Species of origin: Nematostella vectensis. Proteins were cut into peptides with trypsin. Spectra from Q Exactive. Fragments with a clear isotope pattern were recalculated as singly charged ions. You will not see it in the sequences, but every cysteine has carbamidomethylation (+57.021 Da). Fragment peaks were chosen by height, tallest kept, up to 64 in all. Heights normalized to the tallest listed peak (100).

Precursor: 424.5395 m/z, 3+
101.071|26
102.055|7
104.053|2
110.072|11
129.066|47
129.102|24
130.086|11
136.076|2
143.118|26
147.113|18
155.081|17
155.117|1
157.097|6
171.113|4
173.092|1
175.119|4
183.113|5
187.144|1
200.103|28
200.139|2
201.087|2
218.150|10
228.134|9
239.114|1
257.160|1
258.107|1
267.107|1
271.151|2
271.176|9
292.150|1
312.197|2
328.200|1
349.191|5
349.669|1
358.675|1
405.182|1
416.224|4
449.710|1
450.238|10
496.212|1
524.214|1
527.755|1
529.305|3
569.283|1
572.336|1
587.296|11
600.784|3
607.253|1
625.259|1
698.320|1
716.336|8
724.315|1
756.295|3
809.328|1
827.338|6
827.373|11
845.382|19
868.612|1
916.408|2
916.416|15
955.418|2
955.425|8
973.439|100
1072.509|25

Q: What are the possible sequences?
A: AGAVGAEEHTMAK
Assignment confidence: 99%
Alternatives: n/a

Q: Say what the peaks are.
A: y9 (973.44), b2 (129.07), b3 (200.10), a2 (101.07), AV-CO internal (143.12), y10 (1072.51), y1-H2O (129.10), y7 (845.38), y1 (147.11), y8 (916.42), y5 (587.30), y7-H2O (827.37), y1-NH3 (130.09), imm H (110.07), y2 (218.15), y4 (450.24), GAV internal (228.13), y9-H2O (955.43), y6 (716.34), imm E (102.06), VG internal (157.10), y3 (349.19), AV internal (171.11), y12++ (600.78), y2-H2O (200.14), imm M (104.05), AE internal (201.09), AE-CO internal (173.09), y6-H2O++ (349.67), y5-H2O (569.28), y8-H2O++ (449.71), y10-H2O++ (527.76), HT internal (239.11), GAE internal (258.11), EH internal (267.11), y6++ (358.68)

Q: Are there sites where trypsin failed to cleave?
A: None were missed.

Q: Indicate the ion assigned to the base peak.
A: m/z 973.439 is y9: the last 9 residues (GAEEHTMAK), charge 1+.

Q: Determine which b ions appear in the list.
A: b2 and b3.

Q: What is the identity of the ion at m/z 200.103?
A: The peak at m/z 200.103 comes from b3, that is, the first 3 residues (AGA), charge 1+.